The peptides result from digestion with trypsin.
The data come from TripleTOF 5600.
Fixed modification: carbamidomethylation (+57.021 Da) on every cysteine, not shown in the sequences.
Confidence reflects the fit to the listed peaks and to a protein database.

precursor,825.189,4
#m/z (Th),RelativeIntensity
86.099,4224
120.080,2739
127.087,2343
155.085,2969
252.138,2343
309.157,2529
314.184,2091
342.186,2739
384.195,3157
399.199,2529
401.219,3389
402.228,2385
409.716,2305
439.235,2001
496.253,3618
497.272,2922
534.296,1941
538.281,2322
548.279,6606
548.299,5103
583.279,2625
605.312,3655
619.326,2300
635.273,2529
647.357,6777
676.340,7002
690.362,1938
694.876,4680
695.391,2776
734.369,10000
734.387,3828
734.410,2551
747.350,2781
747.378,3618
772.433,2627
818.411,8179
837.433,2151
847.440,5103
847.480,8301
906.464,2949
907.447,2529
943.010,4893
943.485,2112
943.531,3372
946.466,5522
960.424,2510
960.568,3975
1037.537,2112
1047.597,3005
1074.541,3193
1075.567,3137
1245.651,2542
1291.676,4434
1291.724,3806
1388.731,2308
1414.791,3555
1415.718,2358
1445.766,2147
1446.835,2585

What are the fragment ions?
401.219 (y3); 548.279 (y4); 647.357 (y5); 734.387 (y6); 847.480 (y7); 960.568 (y8); 1047.597 (y9); 1291.724 (y11); 1388.731 (y12); 694.876 (y12++); 1445.766 (y13); 155.085 (b2); 252.138 (b3); 309.157 (b4); 605.312 (b8); 676.340 (b9); 747.378 (b10); 818.411 (b11); 946.466 (b12); 1074.541 (b13); 384.195 (y3-NH3); 943.531 (y8-NH3); 127.087 (a2); 342.186 (int(PPF)); 399.199 (int(AAQQ)); 439.235 (int(PPFP)); 86.099 (imm. L/I); 120.080 (imm. F)

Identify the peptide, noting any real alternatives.
GPPGPGAAAAAQQLGLGPPFPGPPFSILSVFPER, probability 99%

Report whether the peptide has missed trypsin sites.
No, none.